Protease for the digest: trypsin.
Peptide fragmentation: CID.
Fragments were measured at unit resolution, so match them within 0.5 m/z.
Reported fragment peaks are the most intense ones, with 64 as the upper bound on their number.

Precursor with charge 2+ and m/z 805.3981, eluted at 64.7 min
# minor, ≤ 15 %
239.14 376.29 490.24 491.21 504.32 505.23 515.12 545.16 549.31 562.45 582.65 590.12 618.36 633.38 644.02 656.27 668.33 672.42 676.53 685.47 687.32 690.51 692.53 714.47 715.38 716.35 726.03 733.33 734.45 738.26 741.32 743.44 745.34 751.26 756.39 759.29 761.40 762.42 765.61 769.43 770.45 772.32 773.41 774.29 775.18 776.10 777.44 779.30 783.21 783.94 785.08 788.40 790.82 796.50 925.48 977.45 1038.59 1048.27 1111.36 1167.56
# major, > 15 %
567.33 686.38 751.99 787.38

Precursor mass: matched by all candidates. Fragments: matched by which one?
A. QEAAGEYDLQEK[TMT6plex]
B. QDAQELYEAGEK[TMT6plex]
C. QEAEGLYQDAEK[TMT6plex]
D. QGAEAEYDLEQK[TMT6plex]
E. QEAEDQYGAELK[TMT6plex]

Candidate B, QDAQELYEAGEK[TMT6plex].

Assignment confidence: confident, 99%
Fragment matches: 796.50 (precursor-18^2), 925.48 (y6), 762.42 (y5), 685.47 (b6), 633.38 (y4), 562.45 (y3), 668.33 (b6-17), 1038.59 (y7), 376.29 (y1), 977.45 (b8), 745.34 (y5-17), 505.23 (y2), 1167.56 (y8)